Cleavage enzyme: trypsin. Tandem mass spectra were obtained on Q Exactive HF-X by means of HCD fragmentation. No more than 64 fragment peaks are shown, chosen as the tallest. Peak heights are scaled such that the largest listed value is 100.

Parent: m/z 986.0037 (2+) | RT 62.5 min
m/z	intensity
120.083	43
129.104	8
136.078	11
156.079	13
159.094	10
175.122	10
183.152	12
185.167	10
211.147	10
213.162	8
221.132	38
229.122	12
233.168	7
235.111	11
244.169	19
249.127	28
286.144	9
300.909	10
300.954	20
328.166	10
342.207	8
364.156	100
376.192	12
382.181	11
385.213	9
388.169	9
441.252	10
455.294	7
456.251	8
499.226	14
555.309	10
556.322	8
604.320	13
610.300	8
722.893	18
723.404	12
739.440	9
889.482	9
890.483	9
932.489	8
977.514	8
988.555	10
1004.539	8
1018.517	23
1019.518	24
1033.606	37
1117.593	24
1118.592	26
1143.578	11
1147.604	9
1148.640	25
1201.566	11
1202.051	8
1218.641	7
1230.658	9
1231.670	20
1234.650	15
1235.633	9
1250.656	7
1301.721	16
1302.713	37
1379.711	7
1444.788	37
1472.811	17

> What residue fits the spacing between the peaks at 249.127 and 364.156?
The peaks are 115.029 apart, matching aspartate (D) with residue mass 115.027.

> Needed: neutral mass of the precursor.
1969.993 Da, found by subtracting 1.00728 from the m/z and multiplying the difference by 2.

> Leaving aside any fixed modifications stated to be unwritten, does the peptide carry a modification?
No, there is none to report.

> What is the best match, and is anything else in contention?
  TFDYPLSSTELLYLTAH [99%]

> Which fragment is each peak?
120.083 imm F; 136.078 imm Y; 156.079 y1+; 221.132 a2+; 249.127 b2+; 328.166 y3+; 364.156 b3+; 385.213 internal PLSS; 441.252 y4+; 604.320 y5+; 722.893 y13++; 1234.650 y11+; 1444.788 y13+

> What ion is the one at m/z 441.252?
m/z 441.252 is labelled y4+, which refers to the last 4 residues (LTAH), charge 1+.